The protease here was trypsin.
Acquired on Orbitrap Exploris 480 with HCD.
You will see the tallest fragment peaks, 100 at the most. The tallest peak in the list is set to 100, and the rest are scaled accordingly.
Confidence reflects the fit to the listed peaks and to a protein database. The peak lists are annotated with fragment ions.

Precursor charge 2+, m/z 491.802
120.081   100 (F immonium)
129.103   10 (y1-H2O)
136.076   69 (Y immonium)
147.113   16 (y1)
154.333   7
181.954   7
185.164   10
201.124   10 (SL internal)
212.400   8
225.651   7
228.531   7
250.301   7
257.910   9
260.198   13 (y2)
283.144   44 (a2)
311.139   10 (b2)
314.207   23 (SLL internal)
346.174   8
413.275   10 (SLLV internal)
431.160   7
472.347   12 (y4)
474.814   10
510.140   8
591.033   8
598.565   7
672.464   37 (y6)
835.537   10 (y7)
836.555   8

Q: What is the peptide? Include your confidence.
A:
#1 FYSLLVLK, very strong, 99%